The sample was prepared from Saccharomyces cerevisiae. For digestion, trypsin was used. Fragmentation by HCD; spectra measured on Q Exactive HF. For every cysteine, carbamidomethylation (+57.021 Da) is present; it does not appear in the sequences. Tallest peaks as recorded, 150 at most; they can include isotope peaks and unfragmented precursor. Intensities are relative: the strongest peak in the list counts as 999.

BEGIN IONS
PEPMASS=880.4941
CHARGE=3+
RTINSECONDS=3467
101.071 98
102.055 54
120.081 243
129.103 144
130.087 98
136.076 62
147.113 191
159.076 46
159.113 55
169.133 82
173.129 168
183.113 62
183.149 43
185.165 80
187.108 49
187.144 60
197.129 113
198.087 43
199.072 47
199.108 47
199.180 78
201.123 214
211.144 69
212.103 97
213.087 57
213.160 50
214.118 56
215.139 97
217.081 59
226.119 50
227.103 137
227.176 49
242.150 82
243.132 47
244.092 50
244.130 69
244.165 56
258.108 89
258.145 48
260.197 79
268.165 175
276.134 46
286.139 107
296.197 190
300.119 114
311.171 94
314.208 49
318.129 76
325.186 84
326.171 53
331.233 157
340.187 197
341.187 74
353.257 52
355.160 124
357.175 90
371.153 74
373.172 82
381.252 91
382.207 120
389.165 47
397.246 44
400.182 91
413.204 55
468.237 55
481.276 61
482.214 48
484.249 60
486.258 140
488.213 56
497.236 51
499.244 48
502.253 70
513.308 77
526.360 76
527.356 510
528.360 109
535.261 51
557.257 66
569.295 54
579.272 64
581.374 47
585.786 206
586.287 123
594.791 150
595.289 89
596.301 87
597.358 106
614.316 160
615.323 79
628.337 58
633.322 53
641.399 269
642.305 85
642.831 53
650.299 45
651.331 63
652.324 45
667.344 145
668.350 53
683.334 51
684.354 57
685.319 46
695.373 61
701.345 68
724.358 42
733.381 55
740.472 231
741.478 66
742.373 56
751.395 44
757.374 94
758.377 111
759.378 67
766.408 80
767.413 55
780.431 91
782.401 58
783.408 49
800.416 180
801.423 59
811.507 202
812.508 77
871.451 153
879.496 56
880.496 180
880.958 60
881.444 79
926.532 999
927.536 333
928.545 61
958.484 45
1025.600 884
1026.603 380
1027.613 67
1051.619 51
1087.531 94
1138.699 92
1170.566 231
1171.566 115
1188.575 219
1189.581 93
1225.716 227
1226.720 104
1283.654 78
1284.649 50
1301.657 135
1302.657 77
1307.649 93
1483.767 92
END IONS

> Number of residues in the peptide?
It has 25 residues.

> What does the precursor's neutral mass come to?
It is 2638.460 Da, since (m/z − 1.00728) × 3 gives that value.

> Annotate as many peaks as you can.
y1 +K = 147.11; y2 +I = 260.20; y3 +A = 331.23; y5 +PV = 527.36; y6 +N = 641.40; y7 +V = 740.47; y8 +A = 811.51; y9 +N[+0.9840] = 926.53; y10 +V = 1025.60; y10++ = 513.31; y12 +SI = 1225.72; b2 +DK = 244.13; b3 +E = 373.17; b4 +I = 486.26; b5 +Q = 614.32; b6 +S = 701.35; b7 +V = 800.42; b8 +A = 871.45; b9 +S = 958.48; b10 +E = 1087.53; b11 +T = 1188.58; b11++ = 594.79; b12 +L = 1301.66; b12++ = 651.33; b14++ +IS = 751.40; y1-H2O = 129.10; y1-NH3 = 130.09; y3-NH3 = 314.21; b2-H2O = 226.12; b2-NH3 = 227.10; b3-H2O = 355.16; b5-H2O = 596.30; b6-H2O = 683.33; b7-H2O = 782.40; b10-H2O++ = 535.26; b11-H2O = 1170.57; b11-H2O++ = 585.79; b12-H2O = 1283.65; b14-H2O = 1483.77; internal AS = 159.08; internal SV-CO = 159.11; internal PV-CO = 169.13; internal IS-CO = 173.13; internal IS-H2O = 183.11; internal IV-CO = 185.17; internal SV = 187.11; internal TL-CO = 187.14; internal PV = 197.13; internal SE-H2O = 199.07; internal LI-CO = 199.18; internal IS = 201.12; internal NP = 212.10; internal IV = 213.16; internal VN = 214.12; internal TL = 215.14; internal SE = 217.08; internal LI = 227.18; internal IQ = 242.15; internal EI = 243.13; internal KE = 258.15; internal PVA = 268.17; internal VN[+0.9840]A = 286.14; internal SET-H2O = 300.12; internal VNP = 311.17; internal SET = 318.13; internal PVAI = 381.25; internal AVNP = 382.21; internal ASET = 389.17; internal N[+0.9840]AVN = 400.18; imm. Q = 101.07; imm. E = 102.06; y5 iso1 = 528.36; b11-H2O++ iso1 = 586.29; b11++ iso1 = 595.29; b5 iso1 = 615.32; y7 iso1 = 741.48; b7-H2O iso1 = 783.41; b7 iso1 = 801.42; y8 iso1 = 812.51; y9 iso1 = 927.54; y9 iso2 = 928.55; y10 iso1 = 1026.60; y10 iso2 = 1027.61; b11-H2O iso1 = 1171.57; b11 iso1 = 1189.58; y12 iso1 = 1226.72; b12-H2O iso1 = 1284.65; b12 iso1 = 1302.66

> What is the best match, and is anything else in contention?
DKEIQSVASETLISIVN[+0.9840]AVNPVAIK, probability 90%

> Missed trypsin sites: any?
1, namely after K2.

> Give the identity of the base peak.
m/z 926.532 = y9; the last 9 residues (NAVNPVAIK), charge 1+.